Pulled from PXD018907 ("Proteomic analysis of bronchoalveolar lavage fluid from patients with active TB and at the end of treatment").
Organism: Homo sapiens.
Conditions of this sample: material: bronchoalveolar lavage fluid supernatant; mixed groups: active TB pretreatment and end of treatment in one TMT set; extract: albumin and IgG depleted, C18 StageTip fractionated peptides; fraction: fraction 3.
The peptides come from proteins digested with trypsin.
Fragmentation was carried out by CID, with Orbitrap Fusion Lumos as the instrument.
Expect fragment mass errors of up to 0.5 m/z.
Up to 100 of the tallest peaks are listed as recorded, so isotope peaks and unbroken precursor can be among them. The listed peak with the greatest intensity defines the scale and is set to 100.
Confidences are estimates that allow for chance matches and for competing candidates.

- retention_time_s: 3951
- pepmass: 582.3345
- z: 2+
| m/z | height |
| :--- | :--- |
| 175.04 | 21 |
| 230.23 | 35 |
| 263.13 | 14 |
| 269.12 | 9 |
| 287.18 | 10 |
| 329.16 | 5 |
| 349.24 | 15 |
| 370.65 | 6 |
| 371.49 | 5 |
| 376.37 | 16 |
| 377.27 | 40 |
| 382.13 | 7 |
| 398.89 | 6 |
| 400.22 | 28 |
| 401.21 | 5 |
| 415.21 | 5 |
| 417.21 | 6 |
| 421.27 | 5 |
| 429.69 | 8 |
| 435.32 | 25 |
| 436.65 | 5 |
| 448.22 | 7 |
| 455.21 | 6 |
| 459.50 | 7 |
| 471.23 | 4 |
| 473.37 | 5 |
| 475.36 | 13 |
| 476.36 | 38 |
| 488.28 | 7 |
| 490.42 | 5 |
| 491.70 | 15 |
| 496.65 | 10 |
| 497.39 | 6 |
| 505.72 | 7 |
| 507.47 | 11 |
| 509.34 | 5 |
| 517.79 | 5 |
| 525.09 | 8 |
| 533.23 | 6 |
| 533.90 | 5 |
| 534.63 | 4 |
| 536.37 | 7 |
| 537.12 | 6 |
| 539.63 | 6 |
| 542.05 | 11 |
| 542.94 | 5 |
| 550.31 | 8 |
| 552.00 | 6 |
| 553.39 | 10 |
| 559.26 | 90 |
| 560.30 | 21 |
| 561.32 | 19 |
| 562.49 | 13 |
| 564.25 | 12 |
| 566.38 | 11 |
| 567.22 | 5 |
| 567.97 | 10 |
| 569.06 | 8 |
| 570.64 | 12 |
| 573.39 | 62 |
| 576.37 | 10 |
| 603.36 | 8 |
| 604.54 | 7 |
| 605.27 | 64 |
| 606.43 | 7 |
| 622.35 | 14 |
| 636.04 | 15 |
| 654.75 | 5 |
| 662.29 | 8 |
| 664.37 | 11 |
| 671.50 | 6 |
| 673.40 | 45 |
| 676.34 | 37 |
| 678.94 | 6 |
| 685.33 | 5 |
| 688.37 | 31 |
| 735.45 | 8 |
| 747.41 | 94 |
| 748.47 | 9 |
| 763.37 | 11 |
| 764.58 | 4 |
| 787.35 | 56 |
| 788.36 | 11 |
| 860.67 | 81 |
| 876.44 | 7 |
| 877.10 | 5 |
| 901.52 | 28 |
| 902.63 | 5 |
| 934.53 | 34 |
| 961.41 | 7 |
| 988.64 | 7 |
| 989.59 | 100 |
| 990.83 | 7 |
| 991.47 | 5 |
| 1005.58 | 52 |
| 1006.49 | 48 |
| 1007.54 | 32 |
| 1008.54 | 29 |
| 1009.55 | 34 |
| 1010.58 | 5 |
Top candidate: [TMT6plex]-FVEAALER
Match confidence: 99%
Modifications: a TMT 6/10/11-plex tag on the N-terminus; Elemental formula: C50[13C]4H87N12[15N]O15; Theoretical neutral mass: 1162.6549 Da; Error: -0.4 ppm; Share of listed intensity explained: 49%; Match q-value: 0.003; Source protein: Importin-7 (IPO7, O95373); Location: 761-768; Species: Homo sapiens; Neutral mass: 1162.654 Da; Specificity: one end was not made by the enzyme
Fragment assignments: y(1) at 175.04, y(2)-NH3 at 287.18, a(1) at 349.24, b(1) at 377.27, y(3)-NH3 at 400.22, y(3)-NH3 isotope at 401.21, y(3) at 417.21, a(2) at 448.22, y(4)-NH3 at 471.23, b(2) at 476.36, y(4) at 488.28, y(5) at 559.26, y(5) isotope at 560.30, p-H2O++ at 573.39, b(3) at 605.27, b(3) isotope at 606.43, b(4) at 676.34, y(6) at 688.37, b(5) at 747.41, b(5) isotope at 748.47, y(7) at 787.35, y(7) isotope at 788.36, b(6) at 860.67, b(7) at 989.59